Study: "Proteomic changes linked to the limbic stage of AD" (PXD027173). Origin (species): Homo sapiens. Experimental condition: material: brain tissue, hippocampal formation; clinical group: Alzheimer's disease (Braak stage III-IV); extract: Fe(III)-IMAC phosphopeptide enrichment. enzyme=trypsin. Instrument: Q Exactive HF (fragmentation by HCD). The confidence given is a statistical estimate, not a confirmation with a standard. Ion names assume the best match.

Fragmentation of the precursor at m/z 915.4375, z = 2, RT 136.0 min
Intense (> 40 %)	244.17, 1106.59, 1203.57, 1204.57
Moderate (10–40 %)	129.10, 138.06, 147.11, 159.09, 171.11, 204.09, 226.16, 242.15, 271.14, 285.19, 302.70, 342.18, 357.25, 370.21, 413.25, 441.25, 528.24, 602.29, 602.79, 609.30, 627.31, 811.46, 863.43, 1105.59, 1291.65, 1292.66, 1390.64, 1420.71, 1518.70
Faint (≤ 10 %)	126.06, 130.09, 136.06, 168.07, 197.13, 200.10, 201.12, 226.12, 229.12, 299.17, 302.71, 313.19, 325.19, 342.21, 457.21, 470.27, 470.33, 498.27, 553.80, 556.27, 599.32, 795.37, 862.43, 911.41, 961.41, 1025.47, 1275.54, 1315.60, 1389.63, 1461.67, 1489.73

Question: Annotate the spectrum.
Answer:
ion	m/z
y1	147.11
y2	244.17
y3	357.25
y4	470.33
y7	811.46
y10	1203.57
y10^2+	602.29
y12	1389.63
b2	171.11
b3	242.15
b4	313.19
b5	370.21
b6	441.25
b7	498.27
b8	627.31
y1-H2O	129.10
y1-NH3	130.09
y2-H2O	226.16
y10-H3PO4	1105.59
y12-H3PO4	1291.65
b8-H2O	609.30
a4	285.19
a5	342.21
a6	413.25
a7	470.27
a8	599.32
AAG internal	200.10
PQ internal	226.12
AAAG internal	271.14
y10^2+ isotope	602.79

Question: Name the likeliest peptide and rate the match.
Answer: VAAAGAGEPQS(+79.97)PDELLPK [99%]

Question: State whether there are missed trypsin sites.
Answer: No missed cleavages.

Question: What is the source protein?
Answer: Mitochondrial import receptor subunit TOM22 homolog (TOMM22, Q9NS69), residues 5 to 22.